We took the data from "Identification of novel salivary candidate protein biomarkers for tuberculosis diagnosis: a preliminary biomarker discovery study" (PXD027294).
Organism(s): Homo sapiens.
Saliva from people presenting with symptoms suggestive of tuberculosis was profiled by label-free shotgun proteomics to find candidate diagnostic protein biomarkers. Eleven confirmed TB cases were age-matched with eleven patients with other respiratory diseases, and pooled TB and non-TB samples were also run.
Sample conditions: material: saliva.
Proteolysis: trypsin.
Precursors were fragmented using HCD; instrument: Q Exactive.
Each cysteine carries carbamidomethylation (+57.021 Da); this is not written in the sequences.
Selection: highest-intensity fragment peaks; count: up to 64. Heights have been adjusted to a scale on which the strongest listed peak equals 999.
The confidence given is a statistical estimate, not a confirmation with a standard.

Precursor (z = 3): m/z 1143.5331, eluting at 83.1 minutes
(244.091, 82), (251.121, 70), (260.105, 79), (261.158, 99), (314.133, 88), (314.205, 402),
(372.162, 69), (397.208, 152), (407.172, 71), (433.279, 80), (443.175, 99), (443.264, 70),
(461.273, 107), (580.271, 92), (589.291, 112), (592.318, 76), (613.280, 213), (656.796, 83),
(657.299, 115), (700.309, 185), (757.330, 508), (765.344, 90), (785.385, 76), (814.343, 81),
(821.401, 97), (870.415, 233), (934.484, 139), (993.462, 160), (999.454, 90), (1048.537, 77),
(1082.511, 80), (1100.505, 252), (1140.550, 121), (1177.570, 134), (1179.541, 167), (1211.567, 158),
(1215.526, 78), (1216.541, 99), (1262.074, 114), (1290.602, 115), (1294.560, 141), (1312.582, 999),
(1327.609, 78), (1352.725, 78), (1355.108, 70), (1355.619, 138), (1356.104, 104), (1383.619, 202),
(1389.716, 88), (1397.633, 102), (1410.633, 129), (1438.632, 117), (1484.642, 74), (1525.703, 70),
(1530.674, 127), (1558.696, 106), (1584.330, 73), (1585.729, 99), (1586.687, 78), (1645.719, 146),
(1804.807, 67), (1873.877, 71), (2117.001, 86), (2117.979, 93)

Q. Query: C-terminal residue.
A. It is lysine (K).

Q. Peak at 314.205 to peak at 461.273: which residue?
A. It works out to 147.068, which fits phenylalanine (F) (residue mass 147.068).

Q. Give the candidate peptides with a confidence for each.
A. SLLFMQWGQIVDHDLDFAPDTELGSSEYSK
Confidence: very high

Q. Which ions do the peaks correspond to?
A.
397.208  y3
613.280  y5
700.309  y6
757.330  y7
870.415  y8
999.454  y9
1100.505  y10
1215.526  y11
1312.582  y12
656.796  y12^2+
1383.619  y13
1530.674  y14
1645.719  y15
1262.074  y23^2+
1355.108  y24^2+
1484.642  y26^2+
314.205  b3
461.273  b4
592.318  b5
2117.001  b18
1294.560  y12-H2O
1410.633  y25-NH3^2+
443.264  b4-H2O
1327.609  b23-H2O^2+
433.279  a4
260.105  internal-MQ
261.158  internal-LF
314.133  internal-PDT
372.162  internal-QWG
407.172  internal-FMQ
443.175  internal-PDTE
657.299  y12^2+ M+1
1355.619  y24^2+ M+1

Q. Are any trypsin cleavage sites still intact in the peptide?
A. None present.

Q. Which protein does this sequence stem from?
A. Lactoperoxidase (LPO, P22079), residues 214 to 243.